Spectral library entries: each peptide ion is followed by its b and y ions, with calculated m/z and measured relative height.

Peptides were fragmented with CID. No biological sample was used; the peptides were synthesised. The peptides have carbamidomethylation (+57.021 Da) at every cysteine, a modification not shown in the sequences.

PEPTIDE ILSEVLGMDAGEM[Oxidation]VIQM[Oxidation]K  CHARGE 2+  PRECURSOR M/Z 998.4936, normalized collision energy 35
294.148 4 y_2
422.207 31 y_3
443.250 4 b_4
535.291 45 y_4
542.318 19 b_5
577.265 4 y_10++
634.359 16 y_5
642.785 4 y_11++
655.403 25 b_6
671.296 6 y_12++
712.424 15 b_7
727.838 4 y_13++
777.372 7 y_14++
781.395 18 y_6
841.894 19 y_15++
843.464 19 b_8
885.410 22 y_16++
910.437 21 y_7
941.952 9 y_17++
958.491 24 b_9
967.459 64 y_8
1029.529 9 b_10
1038.496 18 y_9
1086.550 6 b_11
1153.523 55 y_10
1215.593 7 b_12
1284.563 19 y_11
1341.585 100 y_12
1362.628 10 b_13
1454.669 34 y_13
1461.696 31 b_14
1553.737 6 y_14
1574.780 46 b_15
1682.780 1 y_15
1702.839 16 b_16
1769.812 1 y_16
1849.874 3 b_17

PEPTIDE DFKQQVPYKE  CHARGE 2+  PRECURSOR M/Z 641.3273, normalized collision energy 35
263.103 2 b_2
276.155 12 y_2
373.695 2 b_6++
391.198 2 b_3
439.219 3 y_3
446.232 1 y_7++
503.753 2 b_8++
510.280 24 y_8++
519.256 9 b_4
536.271 100 y_4
567.801 8 b_9++
583.814 95 y_9++
635.340 9 y_5
647.315 2 b_5
746.383 56 b_6
763.398 8 y_6
843.436 2 b_7
891.457 17 y_7
1006.499 16 b_8
1019.552 6 y_8
1134.594 3 b_9

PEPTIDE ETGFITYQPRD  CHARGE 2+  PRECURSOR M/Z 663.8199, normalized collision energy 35
231.098 2 b_2
288.119 2 b_3
290.146 2 y_2
387.199 75 y_3
390.188 4 y_6++
435.187 8 b_4
446.730 4 y_7++
515.257 46 y_4
520.264 6 y_8++
548.271 24 b_5
548.775 8 y_9++
597.301 27 b_10++
599.299 3 y_10++
649.319 12 b_6
678.321 41 y_5
779.368 100 y_6
812.383 9 b_7
892.452 48 y_7
940.441 24 b_8
1039.521 3 y_8
1096.542 9 y_9

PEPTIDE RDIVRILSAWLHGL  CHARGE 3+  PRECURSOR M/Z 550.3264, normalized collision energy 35
320.698 2 b_5++
326.182 5 y_3
477.298 2 b_8++
484.288 10 b_4
505.295 8 y_9++
512.817 23 b_9++
605.856 12 b_10++
662.398 100 b_11++
689.422 2 y_12++
730.928 12 b_12++
746.935 2 y_13++
759.439 2 b_13++

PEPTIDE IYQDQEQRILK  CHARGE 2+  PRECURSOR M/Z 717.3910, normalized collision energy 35
260.197 16 y_2
277.155 18 b_2
329.224 2 y_5++
373.281 14 y_3
405.213 9 b_3
457.775 15 y_7++
515.288 7 y_8++
520.240 27 b_4
529.382 32 y_4
531.254 79 b_8++
579.317 68 y_9++
587.796 32 b_9++
644.338 11 b_10++
648.299 7 b_5
657.441 48 y_5
660.849 100 y_10++
777.341 7 b_6
786.483 34 y_6
905.400 5 b_7
914.542 75 y_7
1029.569 46 y_8
1061.501 30 b_8
1157.627 24 y_9
1174.585 51 b_9
1287.669 74 b_10
1320.691 2 y_10

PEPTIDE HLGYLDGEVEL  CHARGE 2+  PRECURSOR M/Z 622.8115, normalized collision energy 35
261.145 10 y_2
360.213 6 y_3
378.687 1 b_7++
443.209 3 b_8++
471.235 3 b_4
489.255 3 y_4
492.743 22 b_9++
546.277 3 y_5
557.264 100 b_10++
584.319 8 b_5
661.304 4 y_6
699.346 5 b_6
756.367 2 b_7
774.388 2 y_7
885.410 24 b_8
984.479 52 b_9
1113.521 20 b_10

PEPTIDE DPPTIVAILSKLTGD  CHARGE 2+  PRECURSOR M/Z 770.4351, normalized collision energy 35
292.114 6 y_3
405.198 4 y_4
411.187 4 b_4
459.269 2 y_9++
508.803 6 y_10++
524.271 10 b_5
533.293 35 y_5
565.345 2 y_11++
568.340 12 b_11++
615.869 2 y_12++
620.325 58 y_6
623.340 21 b_6
624.882 15 b_12++
664.395 17 y_13++
675.406 73 b_13++
694.377 54 b_7
703.916 100 b_14++
712.922 29 y_14++
733.409 48 y_7
807.461 38 b_8
846.493 19 y_8
917.530 19 y_9
920.545 54 b_9
1007.577 31 b_10
1016.599 17 y_10
1129.683 2 y_11
1135.672 6 b_11
1230.730 4 y_12
1248.756 25 b_12
1327.783 6 y_13
1349.804 4 b_13

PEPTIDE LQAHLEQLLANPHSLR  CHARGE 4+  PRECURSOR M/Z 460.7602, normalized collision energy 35
225.627 4 b_4++
242.150 9 b_2
256.651 3 y_4++
303.175 2 y_8+++
305.177 11 y_5++
340.870 2 y_9+++
346.690 7 b_6++
362.198 5 y_6++
375.235 4 y_3
383.556 2 y_10+++
397.717 14 y_7++
410.719 11 b_7++
450.246 4 b_4
454.259 29 y_8++
467.261 3 b_8++
509.951 6 y_13+++
510.801 24 y_9++
512.294 4 y_4
523.803 4 b_9++
533.630 100 y_14+++
559.322 2 b_10++
563.330 2 b_5
574.830 9 y_10++
576.316 10 y_15+++
609.347 9 y_5
639.352 3 y_11++
692.373 4 b_6
695.894 5 y_12++
723.390 3 y_6
794.427 2 y_7
820.431 6 b_7
933.515 2 b_8

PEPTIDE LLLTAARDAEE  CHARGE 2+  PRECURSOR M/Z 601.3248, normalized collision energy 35
227.175 38 b_2
277.103 12 y_2
310.138 4 y_5++
340.259 20 b_3
348.140 3 y_3
381.175 10 y_7++
427.758 2 b_8++
431.699 1 y_8++
441.307 17 b_4
463.167 16 y_4
488.241 34 y_9++
512.344 26 b_5
527.798 100 b_10++
544.783 5 y_10++
583.381 24 b_6
619.268 27 y_5
690.305 83 y_6
739.482 24 b_7
761.342 57 y_7
854.509 8 b_8
862.390 83 y_8
925.547 71 b_9
975.474 97 y_9
1054.589 84 b_10
1088.558 4 y_10

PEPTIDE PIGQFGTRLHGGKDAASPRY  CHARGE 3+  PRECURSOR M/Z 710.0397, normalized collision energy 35
211.144 1 b_2
396.224 3 b_4
429.235 2 b_8++
435.235 2 y_3
482.746 1 y_9++
511.257 7 y_10++
522.267 4 y_4
543.293 2 b_5
554.307 7 b_10++
579.786 4 y_11++
582.817 4 b_11++
593.304 5 y_5
611.328 3 b_12++
636.328 2 y_12++
664.341 23 y_6
675.375 16 b_13++
701.362 2 b_7
732.889 10 b_14++
764.903 3 y_14++
768.408 4 b_15++
779.368 15 y_7
793.413 24 y_15++
803.926 3 b_16++
847.442 3 b_17++
857.463 4 b_8
866.948 35 y_16++
907.463 2 y_8
930.977 9 y_17++
959.488 100 y_18++
964.485 4 y_9
970.547 4 b_9
1016.030 11 y_19++
1021.506 13 y_10
1107.606 5 b_10

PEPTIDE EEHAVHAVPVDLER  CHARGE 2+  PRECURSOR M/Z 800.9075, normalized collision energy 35
396.151 8 b_3
417.246 20 y_3
449.753 3 y_8++
467.188 18 b_4
518.283 3 y_9++
532.273 3 y_4
566.257 32 b_5
567.817 2 y_10++
603.336 3 y_11++
631.341 3 y_5
671.865 52 y_12++
703.316 18 b_6
713.852 2 b_13++
728.394 88 y_6
736.386 14 y_13++
774.353 28 b_7
827.462 35 y_7
873.421 45 b_8
898.499 49 y_8
1035.558 100 y_9
1069.542 2 b_10
1134.627 26 y_10
1184.569 14 b_11
1205.664 11 y_11
1426.696 3 b_13

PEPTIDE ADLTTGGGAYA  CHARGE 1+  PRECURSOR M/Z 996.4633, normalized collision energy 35
401.203 1 b_4
495.220 6 y_6
596.267 11 y_7
616.294 3 b_7
673.315 11 b_8
697.315 6 y_8
744.352 49 b_9
810.399 6 y_9
907.416 100 b_10

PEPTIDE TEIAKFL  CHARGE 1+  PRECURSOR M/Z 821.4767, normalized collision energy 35
231.098 2 b_2
344.182 17 b_3
407.265 10 y_3
415.219 31 b_4
478.302 7 y_4
543.314 23 b_5
591.386 10 y_5
690.382 100 b_6

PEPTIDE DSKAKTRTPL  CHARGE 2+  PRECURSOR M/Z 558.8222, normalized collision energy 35
229.155 10 y_2
330.202 4 y_3
331.161 3 b_3
393.745 5 y_7++
402.198 14 b_4
457.793 30 y_8++
486.303 10 y_4
493.275 9 b_9++
501.309 100 y_9++
530.293 6 b_5
587.351 29 y_5
715.446 33 y_6
786.483 36 y_7
787.442 15 b_7
888.490 14 b_8